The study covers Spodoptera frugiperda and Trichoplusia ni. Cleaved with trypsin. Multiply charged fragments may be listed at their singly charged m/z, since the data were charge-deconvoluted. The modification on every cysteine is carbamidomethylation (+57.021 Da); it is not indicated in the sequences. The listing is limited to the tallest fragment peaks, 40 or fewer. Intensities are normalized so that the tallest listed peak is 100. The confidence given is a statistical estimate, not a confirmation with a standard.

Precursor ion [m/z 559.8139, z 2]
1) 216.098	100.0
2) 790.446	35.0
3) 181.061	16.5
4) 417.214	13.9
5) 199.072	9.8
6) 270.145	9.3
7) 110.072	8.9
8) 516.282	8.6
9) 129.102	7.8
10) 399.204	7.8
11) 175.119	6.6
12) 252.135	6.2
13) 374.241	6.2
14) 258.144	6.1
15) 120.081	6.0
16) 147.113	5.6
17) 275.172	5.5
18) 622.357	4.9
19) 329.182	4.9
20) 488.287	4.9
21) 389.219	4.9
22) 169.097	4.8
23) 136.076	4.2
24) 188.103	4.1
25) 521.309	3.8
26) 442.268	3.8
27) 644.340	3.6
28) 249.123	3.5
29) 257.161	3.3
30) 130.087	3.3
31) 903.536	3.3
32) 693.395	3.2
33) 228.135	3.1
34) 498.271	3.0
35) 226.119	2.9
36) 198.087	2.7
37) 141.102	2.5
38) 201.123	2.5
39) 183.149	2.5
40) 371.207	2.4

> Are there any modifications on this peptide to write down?
No modification to report.

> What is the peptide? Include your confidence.
SQIPATFVQK (confidence 0.99)

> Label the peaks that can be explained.
216.098 (b2), 790.446 (y7), 417.214 (int. PATF), 199.072 (b2-NH3), 270.145 (int. PAT), 516.282 (int. PATFV), 129.102 (y1-H2O), 252.135 (int. PAT-H2O), 374.241 (y3), 258.144 (y2-NH3), 120.081 (immonium F), 147.113 (y1), 275.172 (y2), 622.357 (y5), 329.182 (b3), 169.097 (int. PA), 188.103 (a2), 521.309 (y4), 644.340 (int. PATFVQ), 249.123 (int. TF), 257.161 (y2-H2O), 130.087 (y1-NH3), 903.536 (y8), 693.395 (y6), 228.135 (int. VQ), 198.087 (b2-H2O), 141.102 (int. PA-CO)

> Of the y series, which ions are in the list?
y1, y2, y3, y4, y5, y6, y7 and y8.

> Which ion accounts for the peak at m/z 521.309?
At m/z 521.309 the ion is y4, which denotes the last 4 residues (FVQK), charge 1+.

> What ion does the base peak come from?
The ion b2 gives the peak at m/z 216.098; it corresponds to the first 2 residues (SQ), charge 1+.

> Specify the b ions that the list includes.
b2 and b3.